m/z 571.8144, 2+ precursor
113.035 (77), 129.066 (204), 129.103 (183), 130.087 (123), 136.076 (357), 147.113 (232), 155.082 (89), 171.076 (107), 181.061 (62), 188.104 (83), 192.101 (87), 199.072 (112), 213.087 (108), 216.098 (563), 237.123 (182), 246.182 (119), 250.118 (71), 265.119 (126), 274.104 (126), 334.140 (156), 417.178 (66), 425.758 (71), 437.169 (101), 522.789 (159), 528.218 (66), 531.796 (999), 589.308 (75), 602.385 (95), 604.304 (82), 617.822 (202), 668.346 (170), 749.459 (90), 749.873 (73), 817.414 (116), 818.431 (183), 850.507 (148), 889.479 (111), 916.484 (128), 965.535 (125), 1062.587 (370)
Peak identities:
y8: 818.431
y9: 889.479
b2: 155.082
y6: 604.304
Assignment: GPVATIVDASGR
Confidence in the match: 90%
Next best: none close
Molecular formula: C48H83N15O17
Theoretical neutral mass: 1141.6091 Da
Matched intensity: 7%
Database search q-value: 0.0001
Protein match: Endoglucanase (MMP1116, Q6LY75)
Taxon: Methanococcus maripaludis
Neutral mass: 1141.614 Da
Order not fixed by the main ion series: G1-P2, T5-I6, V7-R12

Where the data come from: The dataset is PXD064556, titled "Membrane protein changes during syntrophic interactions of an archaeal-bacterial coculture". The study's record names Nitratidesulfovibrio vulgaris str. Hildenborough and Methanococcus maripaludis S2. The sample: treatment: monoculture; material: whole cells; medium: CCMA medium, anaerobic, 37 °C; time: stationary phase. Proteolytic enzyme: trypsin. Measured on Orbitrap Exploris 480 (HCD).